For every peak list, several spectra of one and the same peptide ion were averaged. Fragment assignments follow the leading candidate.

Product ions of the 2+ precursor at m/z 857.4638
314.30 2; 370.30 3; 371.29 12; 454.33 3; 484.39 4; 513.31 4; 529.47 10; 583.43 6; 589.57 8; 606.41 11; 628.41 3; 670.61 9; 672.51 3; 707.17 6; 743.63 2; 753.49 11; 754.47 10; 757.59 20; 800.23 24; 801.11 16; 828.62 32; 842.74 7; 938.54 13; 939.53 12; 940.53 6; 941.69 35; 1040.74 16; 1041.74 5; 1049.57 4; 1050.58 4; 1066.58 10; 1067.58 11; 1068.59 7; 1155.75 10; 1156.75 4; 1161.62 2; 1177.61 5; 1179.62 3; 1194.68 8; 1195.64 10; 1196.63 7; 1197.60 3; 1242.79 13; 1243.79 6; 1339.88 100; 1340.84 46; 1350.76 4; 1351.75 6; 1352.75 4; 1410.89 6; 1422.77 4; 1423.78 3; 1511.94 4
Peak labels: 454.33 is b5-18; 529.47 is y4; 670.61 is y12^2+; 757.59 is y6; 828.62 is y7; 941.69 is y8; 1040.74 is y9; 1041.74 is y9 isotope; 1155.75 is y10; 1156.75 is y10 isotope; 1242.79 is y11; 1243.79 is y11 isotope; 1339.88 is y12; 1340.84 is y12 isotope; 1410.89 is y13
Possible peptides: {"MATAPSDVLAVELLQR": "confident"}
Elemental formula: C74H128N20O24S; Theoretical neutral mass: 1712.9131 Da; Intensity explained: 55%; Bonds covered: 9 of 15; Order not fixed by the main ion series: M1-T3, V11-E12, L13-R16

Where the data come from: The sample comes from Zea mays. Note that fragmentation was by HCD. Fragment tolerance: 0.5 m/z.